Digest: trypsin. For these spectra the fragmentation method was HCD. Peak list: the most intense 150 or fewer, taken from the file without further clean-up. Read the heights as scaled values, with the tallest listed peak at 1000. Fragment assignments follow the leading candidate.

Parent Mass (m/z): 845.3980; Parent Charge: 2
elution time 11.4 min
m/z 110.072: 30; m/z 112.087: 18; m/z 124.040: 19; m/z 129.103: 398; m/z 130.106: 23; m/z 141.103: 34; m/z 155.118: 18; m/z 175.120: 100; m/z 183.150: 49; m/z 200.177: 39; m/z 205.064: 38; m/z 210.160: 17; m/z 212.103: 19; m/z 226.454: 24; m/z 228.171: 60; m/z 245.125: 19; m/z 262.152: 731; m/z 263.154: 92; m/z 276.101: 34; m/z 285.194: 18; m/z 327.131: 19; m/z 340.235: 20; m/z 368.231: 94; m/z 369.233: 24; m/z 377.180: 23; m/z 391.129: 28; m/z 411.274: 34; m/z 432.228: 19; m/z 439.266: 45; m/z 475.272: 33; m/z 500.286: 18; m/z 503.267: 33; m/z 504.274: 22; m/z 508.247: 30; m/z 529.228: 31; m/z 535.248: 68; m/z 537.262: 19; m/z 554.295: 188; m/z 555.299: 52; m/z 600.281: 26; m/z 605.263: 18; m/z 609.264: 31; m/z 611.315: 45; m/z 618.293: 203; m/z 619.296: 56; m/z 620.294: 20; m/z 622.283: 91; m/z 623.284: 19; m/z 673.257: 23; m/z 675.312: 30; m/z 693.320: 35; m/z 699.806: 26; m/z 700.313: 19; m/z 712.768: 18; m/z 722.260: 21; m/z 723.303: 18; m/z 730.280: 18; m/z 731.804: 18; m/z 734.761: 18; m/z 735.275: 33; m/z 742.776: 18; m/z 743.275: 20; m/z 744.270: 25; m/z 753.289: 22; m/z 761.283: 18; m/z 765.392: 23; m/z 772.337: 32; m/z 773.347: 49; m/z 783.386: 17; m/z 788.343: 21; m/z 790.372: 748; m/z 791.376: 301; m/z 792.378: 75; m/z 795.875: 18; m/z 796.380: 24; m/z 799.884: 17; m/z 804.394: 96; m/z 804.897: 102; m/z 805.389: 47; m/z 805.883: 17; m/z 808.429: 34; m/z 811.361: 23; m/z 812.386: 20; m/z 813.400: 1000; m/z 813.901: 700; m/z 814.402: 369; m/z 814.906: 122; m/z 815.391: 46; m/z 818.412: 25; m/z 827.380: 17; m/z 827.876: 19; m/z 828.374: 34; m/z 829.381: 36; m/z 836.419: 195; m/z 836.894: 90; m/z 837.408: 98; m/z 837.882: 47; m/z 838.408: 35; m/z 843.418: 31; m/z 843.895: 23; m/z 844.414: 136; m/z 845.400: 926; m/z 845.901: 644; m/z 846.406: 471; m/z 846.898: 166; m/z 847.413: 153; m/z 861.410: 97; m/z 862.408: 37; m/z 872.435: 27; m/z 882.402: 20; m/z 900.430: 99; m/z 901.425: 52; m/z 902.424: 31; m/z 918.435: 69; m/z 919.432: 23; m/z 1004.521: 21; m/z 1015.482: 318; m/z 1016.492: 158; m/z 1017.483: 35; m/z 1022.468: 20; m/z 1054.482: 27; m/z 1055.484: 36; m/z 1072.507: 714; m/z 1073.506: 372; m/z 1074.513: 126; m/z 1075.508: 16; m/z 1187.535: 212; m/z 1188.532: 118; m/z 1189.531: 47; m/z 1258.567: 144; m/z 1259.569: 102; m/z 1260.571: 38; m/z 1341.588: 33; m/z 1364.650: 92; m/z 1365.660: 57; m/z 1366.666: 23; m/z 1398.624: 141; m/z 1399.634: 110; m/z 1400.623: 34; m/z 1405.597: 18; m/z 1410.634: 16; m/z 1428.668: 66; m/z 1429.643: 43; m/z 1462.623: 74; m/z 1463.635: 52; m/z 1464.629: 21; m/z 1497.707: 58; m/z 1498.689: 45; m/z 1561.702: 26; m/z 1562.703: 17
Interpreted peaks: 175.120 y1; 262.152 y2; 377.180 y3; 535.248 y5; 622.283 y6; 693.320 y7; 790.372 y8; 861.410 y9; 918.435 y10; 1015.482 y11; 508.247 y11 2+; 1072.507 y12; 1187.535 y13; 1258.567 y14; 1405.597 y15; 1462.623 y16; 1561.702 y17; 228.171 b2; 285.194 b3; 432.228 b4; 503.267 b5; 618.293 b6; 675.312 b7; 829.381 b9; 900.430 b10; 1428.668 b16; 245.125 y2-NH3; 605.263 y6-NH3; 773.347 y8-NH3; 1054.482 y12-H2O; 1055.484 y12-NH3; 1398.624 y16-CH4SO; 723.303 y16-NH3 2+; 1497.707 y17-CH4SO; 772.337 y17-H2O 2+; 210.160 b2-H2O; 368.231 b4-CH4SO; 439.266 b5-CH4SO; 554.295 b6-CH4SO; 600.281 b6-H2O; 611.315 b7-CH4SO; 765.392 b9-CH4SO; 1004.521 b12-CH4SO; 1364.650 b16-CH4SO; 1410.634 b16-H2O; 200.177 a2; 475.272 a5; 872.435 a10; 813.400 precursor-CH4SO 2+; 836.894 precursor-NH3 2+; 845.400 precursor 2+; 205.064 internal GM(+15.99); 212.103 internal GPG; 276.101 internal GM(+15.99)A; 327.131 internal DGPG; 391.129 internal GM(+15.99)AD; 529.228 internal PASGTD; 112.087 R-NH3 immonium; 263.154 y2 M+1; 369.233 b4-CH4SO M+1; 504.274 b5 M+1; 555.299 b6-CH4SO M+1; 619.296 b6 M+1; 620.294 b6 M+2; 623.284 y6 M+1; 791.376 y8 M+1; 792.378 y8 M+2; 813.901 precursor-CH4SO 2+ M+1; 814.402 precursor-CH4SO 2+ M+2; 814.906 precursor-CH4SO 2+ M+3; 845.901 precursor 2+ M+1; 846.406 precursor 2+ M+2; 862.408 y9 M+1; 901.425 b10 M+1; 902.424 b10 M+2; 919.432 y10 M+1; 1016.492 y11 M+1; 1073.506 y12 M+1; 1074.513 y12 M+2; 1075.508 y12 M+3; 1188.532 y13 M+1; 1189.531 y13 M+2; 1259.569 y14 M+1; 1260.571 y14 M+2; 1365.660 b16-CH4SO M+1; 1366.666 b16-CH4SO M+2; 1399.634 y16-CH4SO M+1; 1463.635 y16 M+1; 1464.629 y16 M+2; 1562.703 y17 M+1
Proposed sequence: KVGM(+15.99)ADGPGAPASGTDSR
Posterior probability: 99%
Modified residues: oxidation on M4
Formula: C67H112N22O27S
Monoisotopic mass: 1688.7788 Da
Explained intensity: 81%
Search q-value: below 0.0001
Observed mass: 1688.781 Da
Residues whose order the peaks leave open: G14-T15